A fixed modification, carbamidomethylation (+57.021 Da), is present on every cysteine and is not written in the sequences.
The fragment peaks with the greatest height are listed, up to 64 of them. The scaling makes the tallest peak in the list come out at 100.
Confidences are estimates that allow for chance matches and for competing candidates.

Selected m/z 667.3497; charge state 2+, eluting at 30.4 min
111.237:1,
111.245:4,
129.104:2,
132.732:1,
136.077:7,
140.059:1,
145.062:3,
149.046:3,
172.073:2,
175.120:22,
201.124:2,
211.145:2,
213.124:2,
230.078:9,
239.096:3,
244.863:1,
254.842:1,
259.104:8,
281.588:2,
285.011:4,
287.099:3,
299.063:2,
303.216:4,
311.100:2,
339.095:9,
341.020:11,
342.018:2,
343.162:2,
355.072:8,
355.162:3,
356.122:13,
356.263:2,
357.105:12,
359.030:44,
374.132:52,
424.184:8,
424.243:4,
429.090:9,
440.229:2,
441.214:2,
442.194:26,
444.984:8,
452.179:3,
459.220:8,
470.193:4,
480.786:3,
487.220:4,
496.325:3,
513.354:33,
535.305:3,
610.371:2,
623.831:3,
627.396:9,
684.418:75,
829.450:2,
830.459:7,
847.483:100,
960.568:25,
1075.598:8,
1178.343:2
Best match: SGNDIYGNPIKR
Confidence: 99%
Mods: none
Calculated monoisotopic mass: 1332.6786 Da
Precursor error: +4.7 ppm
Matched intensity: 71%
Taxon: Homo sapiens
Assignments: 136.08 -> immonium Y | 145.06 -> b2+ | 172.07 -> int GN | 175.12 -> y1+ | 211.15 -> int PI | 230.08 -> int ND | 259.10 -> b3+ | 287.10 -> int GND | 303.22 -> y2+ | 343.16 -> int NDI | 356.12 -> b4-H2O+ | 357.11 -> b4-NH3+ | 374.13 -> b4+ | 424.24 -> y7++ | 459.22 -> a5+ | 470.19 -> b5-NH3+ | 480.79 -> y8++ | 487.22 -> b5+ | 496.33 -> y4-NH3+ | 513.35 -> y4+ | 610.37 -> y5-NH3+ | 623.83 -> y11++ | 627.40 -> y5+ | 684.42 -> y6+ | 830.46 -> y7-NH3+ | 847.48 -> y7+ | 960.57 -> y8+ | 1075.60 -> y9+

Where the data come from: Organism of origin: Homo sapiens. Fragmented by HCD.